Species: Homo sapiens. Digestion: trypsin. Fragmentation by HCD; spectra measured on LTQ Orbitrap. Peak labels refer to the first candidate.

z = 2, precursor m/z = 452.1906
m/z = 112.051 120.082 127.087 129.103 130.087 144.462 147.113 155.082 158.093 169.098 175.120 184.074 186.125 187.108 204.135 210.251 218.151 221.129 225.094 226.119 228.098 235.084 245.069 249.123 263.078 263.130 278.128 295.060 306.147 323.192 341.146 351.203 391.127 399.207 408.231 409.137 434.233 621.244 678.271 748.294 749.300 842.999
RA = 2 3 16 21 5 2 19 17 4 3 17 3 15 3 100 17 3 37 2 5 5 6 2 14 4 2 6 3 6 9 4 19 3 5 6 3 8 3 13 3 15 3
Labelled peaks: y1 at 175.120; y2 at 278.128; y5 at 621.244; y6 at 678.271; y7 at 749.300; b2 at 155.082; b3 at 226.119; y1-NH3 at 158.093; a2 at 127.087
Call: GPAGNNDCR
Match confidence: near certain, 99%
Could also be: -
Modified residues: none | Precursor error: +0.2 ppm | Explained intensity: 22% | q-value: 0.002 | Organism: Homo sapiens | Stretches of unproven order: G1-P2, N5-D7